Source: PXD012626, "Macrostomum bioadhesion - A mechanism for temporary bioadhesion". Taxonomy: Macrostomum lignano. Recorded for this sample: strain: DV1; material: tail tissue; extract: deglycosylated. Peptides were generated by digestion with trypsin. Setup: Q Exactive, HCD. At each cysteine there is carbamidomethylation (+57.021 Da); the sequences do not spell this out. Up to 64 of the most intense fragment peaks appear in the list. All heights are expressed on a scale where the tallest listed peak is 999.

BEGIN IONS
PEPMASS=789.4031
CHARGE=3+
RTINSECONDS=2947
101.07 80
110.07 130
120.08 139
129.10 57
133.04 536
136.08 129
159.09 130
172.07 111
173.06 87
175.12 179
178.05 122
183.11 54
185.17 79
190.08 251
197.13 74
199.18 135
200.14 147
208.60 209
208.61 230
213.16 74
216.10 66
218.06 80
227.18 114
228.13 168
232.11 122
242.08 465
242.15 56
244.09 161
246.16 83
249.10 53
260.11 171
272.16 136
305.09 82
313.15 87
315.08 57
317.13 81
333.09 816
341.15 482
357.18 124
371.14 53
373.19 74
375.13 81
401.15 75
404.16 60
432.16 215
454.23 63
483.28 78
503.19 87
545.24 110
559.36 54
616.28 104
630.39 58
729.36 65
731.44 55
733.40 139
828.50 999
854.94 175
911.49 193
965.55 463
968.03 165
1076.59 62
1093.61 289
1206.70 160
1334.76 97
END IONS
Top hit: DGCVLLNEMQIQHPTASLIAR (prob. 0.99)
Modified residues: only the fixed ones; Elemental formula: C100H168N30O32S2; Calculated monoisotopic mass: 2365.1882 Da; Precursor mass error: -0.3 ppm; Explained intensity: 71%; Cleavages seen: 16 of 20
Assignments: 101.07 = Imm-Q, 110.07 = Imm-H, 133.04 = Imm-C(cam), 173.06 = b2, 175.12 = y1, 185.17 = int VL-CO, 199.18 = int LL-CO, 200.14 = int LN-CO, 213.16 = int VL, 216.10 = int NE-CO, 218.06 = int GC, 227.18 = int LL, 228.13 = int LN, 232.11 = int CV-CO, 242.15 = int QI, 244.09 = int NE, 246.16 = y2, 260.11 = int CV, 272.16 = int ASL, 305.09 = a3, 315.08 = b3-H2O, 317.13 = int GCV, 333.09 = b3, 357.18 = int LNE, 373.19 = int CVL, 375.13 = int NEM, 404.16 = a4, 432.16 = b4, 483.28 = y9++, 503.19 = int NEMQ, 545.24 = b5, 559.36 = y5, 630.39 = y6, 731.44 = y7, 733.40 = y13++, 828.50 = y8, 854.94 = y15++, 911.49 = y16++, 965.55 = y9, 968.03 = y17++, 1076.59 = y10-NH3, 1093.61 = y10, 1206.70 = y11, 1334.76 = y12